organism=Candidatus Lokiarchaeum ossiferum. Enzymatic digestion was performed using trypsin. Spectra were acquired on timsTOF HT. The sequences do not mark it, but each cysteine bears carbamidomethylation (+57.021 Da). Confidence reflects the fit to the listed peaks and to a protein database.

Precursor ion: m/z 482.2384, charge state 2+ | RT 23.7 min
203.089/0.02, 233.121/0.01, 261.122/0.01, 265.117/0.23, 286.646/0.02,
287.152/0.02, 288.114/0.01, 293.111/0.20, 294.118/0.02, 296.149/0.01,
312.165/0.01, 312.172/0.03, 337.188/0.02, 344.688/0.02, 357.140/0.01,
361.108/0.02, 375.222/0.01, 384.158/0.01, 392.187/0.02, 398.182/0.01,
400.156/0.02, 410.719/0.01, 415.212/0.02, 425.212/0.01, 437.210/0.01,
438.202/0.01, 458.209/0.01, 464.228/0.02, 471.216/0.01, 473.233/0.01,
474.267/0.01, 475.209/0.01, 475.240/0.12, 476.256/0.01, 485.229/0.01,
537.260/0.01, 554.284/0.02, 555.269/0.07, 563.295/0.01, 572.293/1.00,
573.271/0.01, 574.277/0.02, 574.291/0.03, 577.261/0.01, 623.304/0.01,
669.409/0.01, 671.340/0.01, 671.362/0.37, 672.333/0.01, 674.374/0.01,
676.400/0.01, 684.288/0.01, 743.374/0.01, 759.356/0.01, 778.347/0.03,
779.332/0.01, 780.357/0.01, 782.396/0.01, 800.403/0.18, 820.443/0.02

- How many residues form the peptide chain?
  It has 7 residues.

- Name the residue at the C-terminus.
  Arginine (R)

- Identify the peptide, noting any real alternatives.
  YEVPYHR
ID confidence: 0.99
Competing matches: none

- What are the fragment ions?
  m/z 312.172: y2 +HR
m/z 475.240: y3 +Y
m/z 572.293: y4 +P
m/z 286.646: y4^2
m/z 671.362: y5 +V
m/z 800.403: y6 +E
m/z 293.111: b2 +YE
m/z 392.187: b3 +V
m/z 458.209: y3-NH3
m/z 554.284: y4-H2O
m/z 555.269: y4-NH3
m/z 782.396: y6-H2O
m/z 471.216: b4-H2O
m/z 265.117: a2
m/z 473.233: precursor-H2O^2
m/z 261.122: PY internal
m/z 398.182: PYH internal

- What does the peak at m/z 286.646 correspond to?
  m/z 286.646 is labelled y4^2, which refers to the last 4 residues (PYHR), charge 2+.

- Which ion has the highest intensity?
  The peak at m/z 572.293 belongs to y4, i.e. the last 4 residues (PYHR), charge 1+.

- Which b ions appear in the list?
  b2 and b3.

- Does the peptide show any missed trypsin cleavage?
  No, none.